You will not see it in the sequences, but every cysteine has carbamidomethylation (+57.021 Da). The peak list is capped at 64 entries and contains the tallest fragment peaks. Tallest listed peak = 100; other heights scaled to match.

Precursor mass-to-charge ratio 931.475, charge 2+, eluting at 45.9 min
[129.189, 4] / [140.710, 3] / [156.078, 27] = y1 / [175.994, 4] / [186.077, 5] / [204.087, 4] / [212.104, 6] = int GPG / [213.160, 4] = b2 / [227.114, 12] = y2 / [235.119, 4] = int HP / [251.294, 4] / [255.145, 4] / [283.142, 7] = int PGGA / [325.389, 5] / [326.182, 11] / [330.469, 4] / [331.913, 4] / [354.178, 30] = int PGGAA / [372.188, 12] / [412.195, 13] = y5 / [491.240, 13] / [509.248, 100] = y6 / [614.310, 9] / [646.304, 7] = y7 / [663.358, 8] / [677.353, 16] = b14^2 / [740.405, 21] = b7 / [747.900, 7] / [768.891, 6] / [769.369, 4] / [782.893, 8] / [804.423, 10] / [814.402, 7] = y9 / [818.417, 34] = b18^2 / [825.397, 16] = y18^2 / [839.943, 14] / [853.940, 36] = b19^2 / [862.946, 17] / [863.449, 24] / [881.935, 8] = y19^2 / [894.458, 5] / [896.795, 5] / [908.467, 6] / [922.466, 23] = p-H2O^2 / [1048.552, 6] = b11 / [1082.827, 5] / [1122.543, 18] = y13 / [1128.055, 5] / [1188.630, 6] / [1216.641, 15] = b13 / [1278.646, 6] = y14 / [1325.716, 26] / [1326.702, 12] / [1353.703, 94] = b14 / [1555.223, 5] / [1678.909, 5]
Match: VLGGQERPGPGPAHPGGAAH
Confidence: 0.99
PTMs: none
Calculated mass: 1860.9343 Da
Share of listed intensity explained: 66%
Species: Homo sapiens
Observed mass: 1860.935 Da
Termini: one end was not made by the enzyme
Stretches of unproven order: G3-E6, P8-G11, P12-A13, G16-A18

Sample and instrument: Protease: trypsin. Peptides were fragmented with HCD and the spectra were recorded on Q Exactive HF.